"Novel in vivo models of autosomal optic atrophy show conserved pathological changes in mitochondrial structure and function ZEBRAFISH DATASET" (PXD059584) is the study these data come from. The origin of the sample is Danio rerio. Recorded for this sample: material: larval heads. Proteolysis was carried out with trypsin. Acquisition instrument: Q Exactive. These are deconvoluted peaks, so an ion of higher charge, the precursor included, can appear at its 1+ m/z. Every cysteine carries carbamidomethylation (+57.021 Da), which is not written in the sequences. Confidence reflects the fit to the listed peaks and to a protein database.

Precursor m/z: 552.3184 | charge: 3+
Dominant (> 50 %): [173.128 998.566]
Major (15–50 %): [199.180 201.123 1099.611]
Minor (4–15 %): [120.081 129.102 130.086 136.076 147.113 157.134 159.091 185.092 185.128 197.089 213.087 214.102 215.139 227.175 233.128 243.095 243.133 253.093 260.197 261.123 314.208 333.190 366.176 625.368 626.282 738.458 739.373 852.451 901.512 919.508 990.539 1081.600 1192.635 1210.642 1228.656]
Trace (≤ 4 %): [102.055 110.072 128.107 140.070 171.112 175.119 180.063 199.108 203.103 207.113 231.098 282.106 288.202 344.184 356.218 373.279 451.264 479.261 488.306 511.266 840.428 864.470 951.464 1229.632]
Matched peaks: a2 = 173.13, y8 = 998.57, b2 = 201.12, int LL-CO = 199.18, y9 = 1099.61, int IE = 243.13, int LL = 227.18, y1 = 147.11, y5 = 625.37, b3 = 314.21, int IE-CO = 215.14, y10-H2O = 1210.64, y1-H2O = 129.10, imm(Y) = 136.08, y7 = 901.51, y1-NH3 = 130.09, int ET-H2O = 213.09, int PYIHDI = 739.37, y6 = 738.46, y9-H2O = 1081.60, y10 = 1228.66, y2 = 260.20, int PY-CO = 233.13, int PY = 261.12, int IHD = 366.18, int HD = 253.09, y4 = 488.31, imm(H) = 110.07, int IHDI = 479.26, int ET = 231.10, y3 = 373.28, int ET-CO = 203.10, int LIE = 356.22, int PYIH = 511.27, int TP = 199.11, int TP-CO = 171.11, int IET = 344.18, y7^2+ = 451.26, imm(E) = 102.06
Proposed sequence: SLLIETPYIHDILK
Conf.: 0.99
Close rivals: none close
Modified residues: none | Chemical formula: C78H127N17O22 | Theoretical neutral mass: 1653.9342 Da | Precursor error: -0.5 ppm | Matched intensity: 78% | Backbone bonds with an ion: 12 of 13 | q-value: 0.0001 | Protein: UDP-glucose ceramide glucosyltransferase-like 1 (uggt1, A0A8M9QEQ5) | Protein positions: 420-433 | Precursor neutral mass: 1653.933 Da | Order not fixed by the main ion series: S1-L2